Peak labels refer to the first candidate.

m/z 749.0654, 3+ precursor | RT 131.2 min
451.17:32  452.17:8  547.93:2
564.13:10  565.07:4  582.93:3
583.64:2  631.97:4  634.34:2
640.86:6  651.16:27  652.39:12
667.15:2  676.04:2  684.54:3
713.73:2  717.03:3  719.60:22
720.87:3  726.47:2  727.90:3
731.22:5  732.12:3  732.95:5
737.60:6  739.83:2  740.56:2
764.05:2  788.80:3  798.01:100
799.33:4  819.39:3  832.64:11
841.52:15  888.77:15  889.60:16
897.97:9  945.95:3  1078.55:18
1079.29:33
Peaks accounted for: {"y1": 451.17, "y2": 564.13, "y3": 651.16, "b12^2": 798.01, "b13^2": 841.52, "b14^2": 897.97, "b12-18^2": 788.80, "b14-18^2": 888.77, "b13-18^2 or b13-17^2": 832.64, "y1 13C": 452.17, "y2 13C": 565.07}
Best match: (+304.21)-DVLDAM(+15.99)EADSNISLK(+304.21)
Certainty: strong, 90%
Not ruled out: nothing close
PTMs: a TMTpro tag on the N-terminus, oxidation on M6 and a TMTpro tag on K15
Calculated monoisotopic mass: 2244.1805 Da
Intensity explained: 57%
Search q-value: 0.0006
Residues whose order the peaks leave open: D1-I12

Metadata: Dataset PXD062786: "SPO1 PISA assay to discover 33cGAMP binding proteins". Sample from Bacillus phage SPO1. Sample conditions: material: phage-infected cell lysate; extract: soluble protein after heat treatment (PISA); multiplexed conditions: buffer control, 3′3′-cGAMP 200 µM, 3′3′-cGG 200 µM; heat gradient 48–58 °C. Peptides were generated by digestion with trypsin. How were the spectra acquired? On Orbitrap Eclipse, using CID. MS2 resolution: low (0.5 m/z tolerance).